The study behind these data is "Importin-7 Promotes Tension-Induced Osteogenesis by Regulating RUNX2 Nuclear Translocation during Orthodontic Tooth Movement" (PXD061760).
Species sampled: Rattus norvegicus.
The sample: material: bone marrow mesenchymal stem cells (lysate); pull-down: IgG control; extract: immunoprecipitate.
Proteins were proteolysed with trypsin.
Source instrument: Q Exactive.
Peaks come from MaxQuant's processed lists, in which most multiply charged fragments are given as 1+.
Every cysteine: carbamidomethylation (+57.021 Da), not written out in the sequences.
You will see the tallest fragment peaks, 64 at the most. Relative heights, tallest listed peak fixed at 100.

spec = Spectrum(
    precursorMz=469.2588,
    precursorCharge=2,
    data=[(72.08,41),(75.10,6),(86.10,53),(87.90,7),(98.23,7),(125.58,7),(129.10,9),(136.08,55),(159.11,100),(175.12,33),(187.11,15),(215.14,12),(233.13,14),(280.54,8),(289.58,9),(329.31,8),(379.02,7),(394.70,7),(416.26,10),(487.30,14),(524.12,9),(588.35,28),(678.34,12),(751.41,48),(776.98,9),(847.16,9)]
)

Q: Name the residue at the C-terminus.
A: Arginine, i.e. R.

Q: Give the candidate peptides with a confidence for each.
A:
#1 SVYTALQR | 99%

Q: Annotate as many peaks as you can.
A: 72.08 imm V; 86.10 imm L/I; 136.08 imm Y; 159.11 a2; 175.12 y1; 187.11 b2; 416.26 y3; 487.30 y4; 588.35 y5; 751.41 y6

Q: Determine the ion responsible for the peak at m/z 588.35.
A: Assignment for m/z 588.35: y5, i.e. the last 5 residues (TALQR), charge 1+.

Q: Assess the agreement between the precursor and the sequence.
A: Error in ppm: +0.2 (calculated m/z 469.2587).

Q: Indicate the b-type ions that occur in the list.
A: b2.

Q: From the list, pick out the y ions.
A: y1, y3, y4, y5 and y6.